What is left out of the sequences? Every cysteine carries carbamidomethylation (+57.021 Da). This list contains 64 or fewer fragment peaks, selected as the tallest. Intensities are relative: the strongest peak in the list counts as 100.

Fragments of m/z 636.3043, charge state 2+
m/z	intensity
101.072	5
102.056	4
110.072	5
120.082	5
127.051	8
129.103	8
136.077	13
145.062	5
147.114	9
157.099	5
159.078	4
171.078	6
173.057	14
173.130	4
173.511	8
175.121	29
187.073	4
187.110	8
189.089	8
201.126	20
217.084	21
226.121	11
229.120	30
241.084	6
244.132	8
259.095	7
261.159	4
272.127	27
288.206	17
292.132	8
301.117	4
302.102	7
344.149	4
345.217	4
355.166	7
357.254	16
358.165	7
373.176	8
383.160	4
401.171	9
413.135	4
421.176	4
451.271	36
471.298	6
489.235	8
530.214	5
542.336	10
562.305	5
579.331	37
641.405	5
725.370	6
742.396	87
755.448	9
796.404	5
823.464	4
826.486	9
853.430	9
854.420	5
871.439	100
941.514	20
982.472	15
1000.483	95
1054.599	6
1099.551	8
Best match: GDVEEYQYLR
How sure: almost certain
Modified residues: none; Elemental formula: C56H82N14O20; Precursor error: +8.7 ppm; Bonds covered: 8 of 9; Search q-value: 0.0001; From protein: Alpha,alpha-trehalose-phosphate synthase [UDP-forming] 56 kDa subunit (TPS1, Q00764); Taxon: Saccharomyces cerevisiae; Precursor neutral mass: 1270.594 Da; Stretches of unproven order: G1-D2
Peaks accounted for: 175.121 -> y1; 288.206 -> y2; 451.271 -> y3; 579.331 -> y4; 742.396 -> y5; 871.439 -> y6; 1000.483 -> y7; 1099.551 -> y8; 173.057 -> b2; 272.127 -> b3; 401.171 -> b4; 530.214 -> b5; 562.305 -> y4-NH3; 725.370 -> y5-NH3; 853.430 -> y6-H2O; 854.420 -> y6-NH3; 982.472 -> y7-H2O; 383.160 -> b4-H2O; 145.062 -> a2; 244.132 -> a3; 373.176 -> a4; 201.126 -> int VE-CO; 229.120 -> int VE; 241.084 -> int EE-H2O; 259.095 -> int EE; 292.132 -> int YQ; 344.149 -> int DVE; 358.165 -> int VEE; 421.176 -> int EYQ; 101.072 -> imm. Q; 102.056 -> imm. E; 136.077 -> imm. Y

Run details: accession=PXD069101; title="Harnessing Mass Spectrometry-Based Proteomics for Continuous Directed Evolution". Biological source: Saccharomyces cerevisiae. The enzyme used for digestion was trypsin. Method used for fragmentation: HCD.